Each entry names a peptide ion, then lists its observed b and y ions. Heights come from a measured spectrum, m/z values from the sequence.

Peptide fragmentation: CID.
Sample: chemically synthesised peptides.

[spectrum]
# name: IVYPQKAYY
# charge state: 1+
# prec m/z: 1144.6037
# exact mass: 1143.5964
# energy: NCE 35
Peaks
544.2766  150 [y(4)]
601.3344  30 [b(5)]
672.3351  30 [y(5)]
729.4294  100 [b(6)]
769.3879  1000 [y(6)]
800.4665  590 [b(7)]
932.4512  590 [y(7)]
963.5298  950 [b(8)]
1031.5197  20 [y(8)]

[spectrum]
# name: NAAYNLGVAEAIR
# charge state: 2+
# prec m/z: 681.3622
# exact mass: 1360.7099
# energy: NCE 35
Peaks
257.1244  170 [b(3)]
288.2030  70 [y(2)]
359.2401  130 [y(3)]
420.1878  110 [b(4)]
488.2827  270 [y(4)]
534.2307  80 [b(5)]
553.3036  20 [y(10)++]
559.3198  580 [y(5)]
588.8222  120 [y(11)++]
624.3408  50 [y(12)++]
647.3148  440 [b(6)]
658.3882  200 [y(6)]
704.3362  30 [b(7)]
715.4097  1000 [y(7)]
803.4046  140 [b(8)]
828.4938  290 [y(8)]
874.4418  110 [b(9)]
942.5367  600 [y(9)]
1003.4843  110 [b(10)]
1074.5215  100 [b(11)]
1105.6000  640 [y(10)]
1176.6372  260 [y(11)]
1187.6055  170 [b(12)]

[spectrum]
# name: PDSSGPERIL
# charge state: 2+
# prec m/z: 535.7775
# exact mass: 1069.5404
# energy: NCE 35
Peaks
213.0870  360 [b(2)]
245.1860  20 [y(2)]
300.1190  250 [b(3)]
314.1949  30 [y(5)++]
342.7056  30 [y(6)++]
386.2216  30 [y(7)++]
387.1510  170 [b(4)]
401.2871  170 [y(3)]
413.6881  430 [b(8)++]
429.7376  30 [y(8)++]
444.1725  100 [b(5)]
470.2302  1000 [b(9)++]
487.2511  20 [y(9)++]
530.3297  40 [y(4)]
627.3824  500 [y(5)]
670.2679  50 [b(7)]
684.4039  590 [y(6)]
771.4359  350 [y(7)]
826.3690  120 [b(8)]
858.4680  700 [y(8)]
939.4531  30 [b(9)]
973.4949  200 [y(9)]

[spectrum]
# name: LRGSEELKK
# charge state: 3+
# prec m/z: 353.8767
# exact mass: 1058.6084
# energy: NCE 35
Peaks
147.1128  259 [y(1)]
194.6496  815 [y(3)++]
207.6266  74 [b(4)++]
259.1708  333 [y(4)++]
270.1924  148 [b(2)]
272.1479  222 [b(5)++]
275.2078  519 [y(2)]
323.6921  74 [y(5)++]
327.2139  185 [b(3)]
336.6692  259 [b(6)++]
388.2918  741 [y(3)]
395.7189  185 [y(7)++]
414.2459  481 [b(4)]
457.2587  148 [b(8)++]
473.7694  185 [y(8)++]
517.3344  481 [y(4)]
543.2885  1000 [b(5)]
672.3311  667 [b(6)]
785.4152  185 [b(7)]

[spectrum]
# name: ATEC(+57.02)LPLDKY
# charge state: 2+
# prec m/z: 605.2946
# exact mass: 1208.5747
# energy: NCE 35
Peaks
182.0812  40 [y(1)]
302.1347  20 [b(3)]
310.1761  200 [y(2)]
425.2031  170 [y(3)]
454.7310  290 [y(7)++]
462.1653  80 [b(4)]
514.7577  70 [b(9)++]
519.2523  220 [y(8)++]
538.2871  50 [y(4)]
569.7761  110 [y(9)++]
575.2494  490 [b(5)]
635.3399  1000 [y(5)]
672.3021  20 [b(6)]
748.4240  180 [y(6)]
785.3862  140 [b(7)]
900.4131  270 [b(8)]
908.4546  230 [y(7)]
1028.5081  190 [b(9)]
1037.4972  160 [y(8)]

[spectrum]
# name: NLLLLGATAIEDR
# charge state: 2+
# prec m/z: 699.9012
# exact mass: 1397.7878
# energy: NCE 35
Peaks
228.1343  40 [b(2)]
290.1459  70 [y(2)]
341.2183  240 [b(3)]
419.1885  200 [y(3)]
454.3024  290 [b(4)]
532.2725  290 [y(4)]
567.3865  460 [b(5)]
586.3377  60 [y(11)++]
603.3097  270 [y(5)]
624.4079  90 [b(6)]
642.8797  10 [y(12)++]
704.3574  70 [y(6)]
775.3945  200 [y(7)]
796.4927  180 [b(8)]
832.4159  1000 [y(8)]
867.5298  90 [b(9)]
945.5000  460 [y(9)]
980.6139  160 [b(10)]
1058.5841  270 [y(10)]
1109.6565  60 [b(11)]
1171.6681  120 [y(11)]
1224.6835  20 [b(12)]

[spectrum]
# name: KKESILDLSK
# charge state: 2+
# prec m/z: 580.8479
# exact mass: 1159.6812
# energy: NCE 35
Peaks
234.1448  112 [y(2)]
257.1972  88 [b(2)]
347.2289  462 [y(3)]
350.2236  50 [b(6)++]
386.2398  38 [b(3)]
462.2558  137 [y(4)]
464.2791  12 [b(8)++]
473.2718  25 [b(4)]
507.7951  62 [b(9)++]
516.8004  1000 [y(9)++]
575.3399  50 [y(5)]
586.3559  38 [b(5)]
688.4240  75 [y(6)]
699.4399  125 [b(6)]
775.4560  350 [y(7)]
814.4669  550 [b(7)]
904.4986  875 [y(8)]
927.5510  200 [b(8)]
1014.5830  300 [b(9)]
1032.5935  675 [y(9)]